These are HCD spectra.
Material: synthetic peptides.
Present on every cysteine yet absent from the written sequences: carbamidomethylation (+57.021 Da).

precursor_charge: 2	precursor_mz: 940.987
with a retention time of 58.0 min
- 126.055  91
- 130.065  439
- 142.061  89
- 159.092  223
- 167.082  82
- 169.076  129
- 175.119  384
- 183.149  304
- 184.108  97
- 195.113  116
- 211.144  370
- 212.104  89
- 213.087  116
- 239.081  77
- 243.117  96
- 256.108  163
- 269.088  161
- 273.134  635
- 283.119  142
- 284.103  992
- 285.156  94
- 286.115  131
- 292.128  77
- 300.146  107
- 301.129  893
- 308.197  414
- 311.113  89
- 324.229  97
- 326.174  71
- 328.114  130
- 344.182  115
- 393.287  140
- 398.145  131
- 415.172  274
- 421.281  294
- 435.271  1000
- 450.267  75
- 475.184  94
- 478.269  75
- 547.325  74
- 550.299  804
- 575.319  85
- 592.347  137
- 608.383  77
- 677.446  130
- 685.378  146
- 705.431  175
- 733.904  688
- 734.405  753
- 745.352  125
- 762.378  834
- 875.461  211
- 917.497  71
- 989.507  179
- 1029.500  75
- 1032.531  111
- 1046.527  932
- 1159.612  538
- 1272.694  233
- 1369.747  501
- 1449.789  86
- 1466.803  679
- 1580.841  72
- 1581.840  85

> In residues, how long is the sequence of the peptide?
A total of 16 residues.

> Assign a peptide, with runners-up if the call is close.
NWNPPLLGNLPDDFLR
Chance of being right: 99%

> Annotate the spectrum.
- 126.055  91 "?"
- 130.065  439 "?"
- 142.061  89 "?"
- 159.092  223 "imm W"
- 167.082  82 "?"
- 169.076  129 "?"
- 175.119  384 "y1"
- 183.149  304 "int PL-CO"
- 184.108  97 "int NP-CO"
- 195.113  116 "int PP"
- 211.144  370 "int PL"
- 212.104  89 "int NP"
- 213.087  116 "int PD"
- 239.081  77 "?"
- 243.117  96 "?"
- 256.108  163 "?"
- 269.088  161 "?"
- 273.134  635 "a2"
- 283.119  142 "b2-H2O"
- 284.103  992 "b2-NH3"
- 285.156  94 "int LGN"
- 286.115  131 "?"
- 292.128  77 "?"
- 300.146  107 "?"
- 301.129  893 "b2"
- 308.197  414 "int PPL"
- 311.113  89 "?"
- 324.229  97 "int PLL"
- 326.174  71 "int LPD"
- 328.114  130 "int PDD"
- 344.182  115 "?"
- 393.287  140 "?"
- 398.145  131 "b3-NH3"
- 415.172  274 "b3"
- 421.281  294 "int PPLL"
- 435.271  1000 "y3"
- 450.267  75 "?"
- 475.184  94 "int PDDF"
- 478.269  75 "?"
- 547.325  74 "?"
- 550.299  804 "y4"
- 575.319  85 "?"
- 592.347  137 "int PPLLGN"
- 608.383  77 "?"
- 677.446  130 "?"
- 685.378  146 "y12 2+"
- 705.431  175 "?"
- 733.904  688 "y13 2+"
- 734.405  753 "y13 2+ 13C"
- 745.352  125 "y6-NH3"
- 762.378  834 "y6"
- 875.461  211 "y7"
- 917.497  71 "?"
- 989.507  179 "y8"
- 1029.500  75 "y9-NH3"
- 1032.531  111 "?"
- 1046.527  932 "y9"
- 1159.612  538 "y10"
- 1272.694  233 "y11"
- 1369.747  501 "y12"
- 1449.789  86 "?"
- 1466.803  679 "y13"
- 1580.841  72 "y14"
- 1581.840  85 "y14 13C"

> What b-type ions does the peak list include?
b2 and b3.

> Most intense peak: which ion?
Ion: y3. m/z: 435.271. Corresponds to the last 3 residues (FLR), charge 1+.

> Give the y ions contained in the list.
y1, y3, y4, y6, y7, y8, y9, y10, y11, y12, y13 and y14.

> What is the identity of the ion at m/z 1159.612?
The peak at m/z 1159.612 belongs to y10, i.e. the last 10 residues (LGNLPDDFLR), charge 1+.